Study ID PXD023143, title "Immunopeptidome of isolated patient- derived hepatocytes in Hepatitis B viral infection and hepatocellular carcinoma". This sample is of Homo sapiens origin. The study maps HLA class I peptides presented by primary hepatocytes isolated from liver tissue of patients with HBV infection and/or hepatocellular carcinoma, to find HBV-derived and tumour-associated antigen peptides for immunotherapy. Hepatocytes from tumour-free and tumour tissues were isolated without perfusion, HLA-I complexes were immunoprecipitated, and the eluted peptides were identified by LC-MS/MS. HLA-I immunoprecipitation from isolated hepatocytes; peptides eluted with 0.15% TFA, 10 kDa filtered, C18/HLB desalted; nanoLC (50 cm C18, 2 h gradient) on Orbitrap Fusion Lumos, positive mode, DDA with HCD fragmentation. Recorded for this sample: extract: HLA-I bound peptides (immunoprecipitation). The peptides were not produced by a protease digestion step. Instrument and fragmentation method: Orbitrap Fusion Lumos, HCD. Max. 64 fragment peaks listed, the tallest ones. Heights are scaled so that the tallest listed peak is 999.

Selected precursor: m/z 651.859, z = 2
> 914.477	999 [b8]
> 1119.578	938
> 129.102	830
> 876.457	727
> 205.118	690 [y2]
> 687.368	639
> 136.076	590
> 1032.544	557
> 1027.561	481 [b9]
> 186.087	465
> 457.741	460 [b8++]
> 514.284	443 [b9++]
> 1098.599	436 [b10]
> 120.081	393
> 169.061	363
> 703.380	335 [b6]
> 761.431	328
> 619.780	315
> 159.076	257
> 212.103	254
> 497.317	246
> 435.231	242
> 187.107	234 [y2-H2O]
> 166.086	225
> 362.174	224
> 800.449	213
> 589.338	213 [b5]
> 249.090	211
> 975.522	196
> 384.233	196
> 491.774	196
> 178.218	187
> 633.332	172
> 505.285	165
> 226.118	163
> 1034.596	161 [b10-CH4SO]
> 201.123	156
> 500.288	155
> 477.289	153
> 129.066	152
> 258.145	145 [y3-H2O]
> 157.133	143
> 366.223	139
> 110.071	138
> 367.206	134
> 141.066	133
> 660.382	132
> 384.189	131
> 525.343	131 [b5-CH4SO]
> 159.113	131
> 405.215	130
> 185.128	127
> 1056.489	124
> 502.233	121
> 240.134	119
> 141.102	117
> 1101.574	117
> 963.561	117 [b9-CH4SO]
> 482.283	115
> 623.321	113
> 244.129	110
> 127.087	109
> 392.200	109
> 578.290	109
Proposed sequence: KTVLM[Oxidation]NPNIASV, probability 99%
Calculated monoisotopic mass: 1301.7013 Da
Cleavages seen: 5 of 11
Source protein: Carbamoyl-phosphate synthase [ammonia], mitochondrial (CPS1, P31327)
Taxon: Homo sapiens
Observed mass: 1301.703 Da